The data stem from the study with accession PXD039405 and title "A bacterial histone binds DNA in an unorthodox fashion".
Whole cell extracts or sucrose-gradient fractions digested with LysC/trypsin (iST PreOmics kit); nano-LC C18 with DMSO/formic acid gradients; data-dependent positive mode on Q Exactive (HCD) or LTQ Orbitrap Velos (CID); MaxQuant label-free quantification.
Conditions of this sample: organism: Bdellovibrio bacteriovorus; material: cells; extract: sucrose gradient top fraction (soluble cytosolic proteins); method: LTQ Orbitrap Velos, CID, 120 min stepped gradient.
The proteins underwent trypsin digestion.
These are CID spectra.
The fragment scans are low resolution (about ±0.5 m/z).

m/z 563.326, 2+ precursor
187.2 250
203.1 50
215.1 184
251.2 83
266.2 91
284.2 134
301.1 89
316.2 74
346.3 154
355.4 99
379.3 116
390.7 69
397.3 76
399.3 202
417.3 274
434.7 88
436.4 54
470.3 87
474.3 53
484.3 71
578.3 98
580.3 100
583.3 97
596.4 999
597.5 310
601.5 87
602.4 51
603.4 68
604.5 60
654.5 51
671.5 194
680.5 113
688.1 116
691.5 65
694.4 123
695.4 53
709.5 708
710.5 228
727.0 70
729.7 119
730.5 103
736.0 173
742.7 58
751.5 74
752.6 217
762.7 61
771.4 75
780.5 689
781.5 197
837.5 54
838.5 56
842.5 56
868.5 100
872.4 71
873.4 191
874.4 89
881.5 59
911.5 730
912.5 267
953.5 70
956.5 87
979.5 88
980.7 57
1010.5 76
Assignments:
284.2 → y_2+
397.3 → y_3+
596.4 → y_6+
709.5 → y_7+
355.4 → y_7++
780.5 → y_8+
390.7 → y_8++
911.5 → y_9+
215.1 → b_2+
346.3 → b_3+
417.3 → b_4+
601.5 → b_6+
842.5 → b_9+
979.5 → b_10+
266.2 → y_2-H2O+
379.3 → y_3-H2O+
436.4 → y_4-H2O+
578.3 → y_6-H2O+
691.5 → y_7-H2O+
399.3 → b_4-H2O+
583.3 → b_6-H2O+
654.5 → b_7-H2O+
187.2 → a_2+
597.5 → y_6+ isotope
710.5 → y_7+ isotope
781.5 → y_8+ isotope
912.5 → y_9+ isotope
980.7 → b_10+ isotope
Sequence: TLMAIAAGLHK
How sure: 99%
Elemental formula: C50H88N14O13S
Matched intensity: 66%
Bonds covered: 8 of 10
Order not fixed by the main ion series: T1-L2, A7-G8